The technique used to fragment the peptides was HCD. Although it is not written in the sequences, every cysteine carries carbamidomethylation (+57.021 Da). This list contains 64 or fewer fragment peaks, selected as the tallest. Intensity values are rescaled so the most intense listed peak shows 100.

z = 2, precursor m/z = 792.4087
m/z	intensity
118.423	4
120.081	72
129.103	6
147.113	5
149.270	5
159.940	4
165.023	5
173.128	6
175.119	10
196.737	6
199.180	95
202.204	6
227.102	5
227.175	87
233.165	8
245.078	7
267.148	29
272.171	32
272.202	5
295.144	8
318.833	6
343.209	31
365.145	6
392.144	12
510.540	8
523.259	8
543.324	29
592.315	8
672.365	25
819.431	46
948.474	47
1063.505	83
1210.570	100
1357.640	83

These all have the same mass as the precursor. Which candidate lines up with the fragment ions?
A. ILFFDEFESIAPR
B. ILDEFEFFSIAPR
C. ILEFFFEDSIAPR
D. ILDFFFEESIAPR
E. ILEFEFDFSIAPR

A - ILFFDEFESIAPR. How many b and y ions match? 11 for A, 6 for B, 6 for C, 8 for D and 6 for E.

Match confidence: 99%
Matched peaks: 120.081 -> Imm-F; 175.119 -> y1; 199.180 -> a2; 227.175 -> b2; 245.078 -> int. DE; 267.148 -> int. FF-CO; 272.171 -> y2; 295.144 -> int. FF; 343.209 -> y3; 392.144 -> int. FDE; 543.324 -> y5; 672.365 -> y6; 819.431 -> y7; 948.474 -> y8; 1063.505 -> y9; 1210.570 -> y10; 1357.640 -> y11